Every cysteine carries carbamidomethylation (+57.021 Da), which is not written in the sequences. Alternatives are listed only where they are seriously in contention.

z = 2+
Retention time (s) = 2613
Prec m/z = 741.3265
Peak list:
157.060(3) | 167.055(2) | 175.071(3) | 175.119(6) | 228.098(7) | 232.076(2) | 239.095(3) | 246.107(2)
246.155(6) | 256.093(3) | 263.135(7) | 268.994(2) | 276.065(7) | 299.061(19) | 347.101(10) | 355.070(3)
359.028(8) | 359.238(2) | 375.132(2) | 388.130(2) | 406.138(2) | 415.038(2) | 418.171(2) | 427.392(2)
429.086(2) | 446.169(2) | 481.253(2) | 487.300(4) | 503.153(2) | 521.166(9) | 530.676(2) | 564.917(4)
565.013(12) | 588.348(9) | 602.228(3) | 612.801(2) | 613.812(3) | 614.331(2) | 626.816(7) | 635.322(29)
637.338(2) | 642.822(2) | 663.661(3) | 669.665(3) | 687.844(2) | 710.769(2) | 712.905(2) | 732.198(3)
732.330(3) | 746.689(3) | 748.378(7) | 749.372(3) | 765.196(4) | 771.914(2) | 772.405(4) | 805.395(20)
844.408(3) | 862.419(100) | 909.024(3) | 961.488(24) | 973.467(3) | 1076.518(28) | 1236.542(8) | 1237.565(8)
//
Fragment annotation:
157.060,b2-18
175.071,b2
175.119,y1
228.098,b3-18
232.076,internal AC
246.107,b3
246.155,y2
276.065,internal CD
347.101,internal ACD
359.238,y3
375.132,internal CDV
388.130,b4-18
406.138,b4
446.169,internal ACDV
481.253,y10^2
487.300,y5
503.153,b5-18
521.166,b5
588.348,y6
602.228,b6-18
732.330,parent-18^2
748.378,y7
805.395,y8
844.408,y9-18
862.419,y9
961.488,y10
1076.518,y11
1236.542,y12
Assignment: SSACDVGGCTGALAR
P(correct): 99%
Other candidates: none close
Mods: only the fixed ones
Formula: C56H96N20O23S2
Mass error: -1.0 ppm
Backbone bonds with an ion: 12 of 14
Residues the ladder does not order: G11-A12

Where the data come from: The specimen is from Homo sapiens. Sample conditions: strain: NB4; material: cells; medium: RPMI-1640; method: label-free nanoLC-MS/MS, Q Exactive, Top10 HCD. Dissociation method: HCD.